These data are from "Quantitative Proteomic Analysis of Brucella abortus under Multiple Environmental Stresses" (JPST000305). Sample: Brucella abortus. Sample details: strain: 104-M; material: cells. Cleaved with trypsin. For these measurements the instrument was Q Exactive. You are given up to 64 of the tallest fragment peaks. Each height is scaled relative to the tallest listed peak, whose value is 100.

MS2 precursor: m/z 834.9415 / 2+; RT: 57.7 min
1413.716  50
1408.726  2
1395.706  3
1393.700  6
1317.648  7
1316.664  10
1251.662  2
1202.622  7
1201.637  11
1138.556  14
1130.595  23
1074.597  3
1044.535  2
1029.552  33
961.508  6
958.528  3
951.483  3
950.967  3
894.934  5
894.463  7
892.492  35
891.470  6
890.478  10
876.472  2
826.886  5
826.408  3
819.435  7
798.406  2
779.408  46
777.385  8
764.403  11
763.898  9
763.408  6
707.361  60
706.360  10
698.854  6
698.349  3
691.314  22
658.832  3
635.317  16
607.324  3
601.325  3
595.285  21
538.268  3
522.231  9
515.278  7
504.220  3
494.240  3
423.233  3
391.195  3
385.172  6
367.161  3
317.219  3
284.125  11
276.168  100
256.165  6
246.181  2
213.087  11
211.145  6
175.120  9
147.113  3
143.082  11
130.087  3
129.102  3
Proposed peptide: AALPDATHLALGFDTR (firm, 99%)
Mods: none
Elemental formula: C74H117N21O23
Precursor error: +3.2 ppm
Matched intensity: 79%
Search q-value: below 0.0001
Protein's organism: Brucella abortus
Stretches of unproven order: none
Fragment assignments: b2 = 143.082 | y1 = 175.120 | int LP = 211.145 | int PD = 213.087 | b3 = 256.165 | y2 = 276.168 | int PDA = 284.125 | int PDAT = 385.172 | y3 = 391.195 | int ATHL = 423.233 | y9++ = 515.278 | int PDATH = 522.231 | y4 = 538.268 | y5 = 595.285 | y11++ = 601.325 | int PDATHL = 635.317 | y12++ = 658.832 | y13-H2O++ = 698.349 | y13-NH3++ = 698.854 | y13++ = 707.361 | y14++ = 763.898 | y14++ 13C = 764.403 | b8 = 777.385 | y7 = 779.408 | b9 = 890.478 | y8 = 892.492 | b10 = 961.508 | y9 = 1029.552 | b11 = 1074.597 | y10 = 1130.595 | y11 = 1201.637 | y12 = 1316.664 | b14 = 1393.700 | y13-H2O = 1395.706 | y13 = 1413.716